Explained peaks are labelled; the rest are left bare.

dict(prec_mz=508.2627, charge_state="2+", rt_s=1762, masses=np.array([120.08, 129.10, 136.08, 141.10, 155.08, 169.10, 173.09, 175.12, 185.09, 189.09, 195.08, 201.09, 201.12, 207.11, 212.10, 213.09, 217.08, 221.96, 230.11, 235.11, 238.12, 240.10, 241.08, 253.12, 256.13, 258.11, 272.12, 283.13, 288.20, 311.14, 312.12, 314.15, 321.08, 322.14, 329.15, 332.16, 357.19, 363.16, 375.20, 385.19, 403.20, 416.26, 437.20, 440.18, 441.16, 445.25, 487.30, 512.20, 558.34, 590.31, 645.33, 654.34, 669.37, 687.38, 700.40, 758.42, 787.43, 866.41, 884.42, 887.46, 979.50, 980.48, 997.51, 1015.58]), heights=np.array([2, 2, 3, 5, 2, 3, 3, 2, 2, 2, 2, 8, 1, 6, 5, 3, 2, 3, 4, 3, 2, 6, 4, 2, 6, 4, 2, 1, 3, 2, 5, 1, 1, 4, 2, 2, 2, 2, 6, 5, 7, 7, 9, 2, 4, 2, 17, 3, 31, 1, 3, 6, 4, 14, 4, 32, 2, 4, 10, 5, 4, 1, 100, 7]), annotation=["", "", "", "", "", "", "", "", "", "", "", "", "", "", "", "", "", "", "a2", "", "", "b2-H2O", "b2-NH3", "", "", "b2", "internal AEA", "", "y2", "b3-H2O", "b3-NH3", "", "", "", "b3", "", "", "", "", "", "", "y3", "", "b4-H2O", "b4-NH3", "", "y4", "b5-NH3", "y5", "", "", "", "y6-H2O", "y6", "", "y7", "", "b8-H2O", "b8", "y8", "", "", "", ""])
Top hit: QEAEAAQRL
Reliability: firm, 99%
Alternative assignments: none
Modifications: none | Calculated mass: 1014.5094 Da | Precursor error: +1.4 ppm | Intensity explained: 41% | Protein match: Tubulin-folding cofactor B (TBCB, Q99426) | Position in protein: 141-149 | Species: Homo sapiens | Observed mass: 1014.511 Da

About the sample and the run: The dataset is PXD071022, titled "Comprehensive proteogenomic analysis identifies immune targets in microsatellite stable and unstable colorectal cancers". Biological source: Homo sapiens. The sample: material: primary tumor tissue (colon); clinical group: colorectal adenocarcinoma; extract: HLA class I peptides (W6/32 immunoprecipitation). Digestion protocol: none (no protease). What were the spectra measured on? Orbitrap Ascend.